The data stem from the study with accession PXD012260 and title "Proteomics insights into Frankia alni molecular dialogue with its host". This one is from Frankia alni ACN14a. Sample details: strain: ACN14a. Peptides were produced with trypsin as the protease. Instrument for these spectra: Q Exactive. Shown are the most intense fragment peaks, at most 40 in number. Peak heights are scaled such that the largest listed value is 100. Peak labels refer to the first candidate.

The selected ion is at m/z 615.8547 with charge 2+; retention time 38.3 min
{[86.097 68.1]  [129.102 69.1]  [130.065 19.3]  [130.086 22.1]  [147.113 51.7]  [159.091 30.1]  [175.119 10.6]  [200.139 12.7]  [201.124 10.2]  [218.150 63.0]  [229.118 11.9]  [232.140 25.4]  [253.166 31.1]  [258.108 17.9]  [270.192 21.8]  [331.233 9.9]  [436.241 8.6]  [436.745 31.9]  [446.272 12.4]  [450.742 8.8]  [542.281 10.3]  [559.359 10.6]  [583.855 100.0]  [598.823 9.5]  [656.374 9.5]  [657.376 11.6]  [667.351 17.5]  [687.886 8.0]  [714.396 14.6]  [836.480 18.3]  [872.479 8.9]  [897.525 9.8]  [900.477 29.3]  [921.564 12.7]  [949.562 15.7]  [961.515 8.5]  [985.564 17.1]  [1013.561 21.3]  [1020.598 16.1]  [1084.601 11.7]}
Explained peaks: [(147.113, "y1"), (218.150, "y2"), (331.233, "y3"), (961.515, "y8"), (270.192, "b2"), (714.396, "b6"), (900.477, "b7"), (450.742, "b7^2"), (1013.561, "b8"), (1084.601, "b9"), (129.102, "y1-H2O"), (130.086, "y1-NH3"), (200.139, "y2-H2O"), (201.124, "y2-NH3"), (897.525, "y8-CH4SO"), (253.166, "b2-NH3"), (836.480, "b7-CH4SO"), (949.562, "b8-CH4SO"), (1020.598, "b9-CH4SO"), (872.479, "a7"), (985.564, "a8"), (583.855, "p-CH4SO^2"), (86.097, "L/I immonium"), (159.091, "W immonium")]
Assignment: LRPLM[+15.9949]SWIAK, probability 99%
Modified residues: oxidation on M5
Formula: C57H95N15O13S
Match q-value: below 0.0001
From protein: Ketol-acid reductoisomerase (NADP(+)) (ilvC, Q0RDI8)